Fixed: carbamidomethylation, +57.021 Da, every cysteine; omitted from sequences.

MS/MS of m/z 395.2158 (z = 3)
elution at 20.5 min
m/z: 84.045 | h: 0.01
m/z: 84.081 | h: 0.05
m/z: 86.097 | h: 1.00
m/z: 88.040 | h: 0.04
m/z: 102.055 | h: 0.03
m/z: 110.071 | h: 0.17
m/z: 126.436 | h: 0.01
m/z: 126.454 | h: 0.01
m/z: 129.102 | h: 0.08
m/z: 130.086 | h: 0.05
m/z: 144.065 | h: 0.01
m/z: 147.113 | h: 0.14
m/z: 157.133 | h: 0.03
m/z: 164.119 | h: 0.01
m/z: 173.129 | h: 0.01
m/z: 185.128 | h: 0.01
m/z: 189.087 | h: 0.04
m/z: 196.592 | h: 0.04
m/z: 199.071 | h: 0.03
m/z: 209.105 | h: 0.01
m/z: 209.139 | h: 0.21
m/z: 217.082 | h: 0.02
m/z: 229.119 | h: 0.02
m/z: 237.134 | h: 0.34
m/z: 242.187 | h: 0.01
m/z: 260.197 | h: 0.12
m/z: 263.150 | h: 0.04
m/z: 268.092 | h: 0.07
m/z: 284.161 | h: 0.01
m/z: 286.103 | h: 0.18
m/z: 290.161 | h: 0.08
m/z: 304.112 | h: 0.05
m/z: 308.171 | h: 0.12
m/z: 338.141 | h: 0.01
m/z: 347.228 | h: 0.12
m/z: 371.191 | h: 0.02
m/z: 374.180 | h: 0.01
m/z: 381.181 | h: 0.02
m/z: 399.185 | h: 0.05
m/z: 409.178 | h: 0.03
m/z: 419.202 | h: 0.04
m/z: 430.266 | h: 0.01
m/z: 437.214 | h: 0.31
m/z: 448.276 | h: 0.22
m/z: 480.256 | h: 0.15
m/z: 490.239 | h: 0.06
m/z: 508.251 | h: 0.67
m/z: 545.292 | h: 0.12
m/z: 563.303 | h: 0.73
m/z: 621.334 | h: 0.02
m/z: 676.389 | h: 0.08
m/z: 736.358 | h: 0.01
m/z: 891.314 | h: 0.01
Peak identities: 84.045 -> imm(E-H2O); 84.081 -> imm(K-NH3); 86.097 -> imm(L/I); 88.040 -> imm(D); 102.055 -> imm(E); 110.071 -> imm(H); 129.102 -> y(1)-H2O; 130.086 -> y(1)-NH3; 147.113 -> y(1); 157.133 -> int AI-CO; 185.128 -> int AI; 189.087 -> int TS; 199.071 -> int DT-H2O; 209.139 -> a(2); 217.082 -> int DT; 229.119 -> int ID; 237.134 -> b(2); 242.187 -> y(2)-H2O; 260.197 -> y(2); 286.103 -> int DTS-H2O; 290.161 -> b(3)-H2O; 304.112 -> int DTS; 308.171 -> b(3); 347.228 -> y(3); 371.191 -> int VAEA; 430.266 -> y(4)-H2O; 437.214 -> b(4); 448.276 -> y(4); 480.256 -> a(5); 490.239 -> b(5)-H2O; 508.251 -> b(5); 545.292 -> y(5)-H2O; 563.303 -> y(5); 621.334 -> b(6); 676.389 -> y(6); 736.358 -> b(7)
Best match: HVAEAIDTSLK, 99%
Monoisotopic mass: 1182.6245 Da; Bond coverage: 9 of 10; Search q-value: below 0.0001; Protein match: NADP-dependent oxidoreductase domain-containing protein (SMACR_01090, A0A8S8ZGU4); Residues: 112-122; Organism: Sordaria macrospora; Precursor neutral mass: 1182.626 Da; Residues the ladder does not order: H1-V2

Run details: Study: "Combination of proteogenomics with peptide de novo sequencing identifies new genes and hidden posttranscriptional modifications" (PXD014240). Sample: Sordaria macrospora. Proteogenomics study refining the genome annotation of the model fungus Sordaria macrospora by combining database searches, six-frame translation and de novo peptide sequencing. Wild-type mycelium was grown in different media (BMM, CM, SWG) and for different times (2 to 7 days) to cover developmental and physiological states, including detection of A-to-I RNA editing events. The sample: strain: R19027 (wild type); genotype: wild type; genome: PRJNA391581; material: mycelium; time: 7 days; medium: BMM liquid medium; method: trypsin digestion, pH 8. Digestion of the proteins employed trypsin.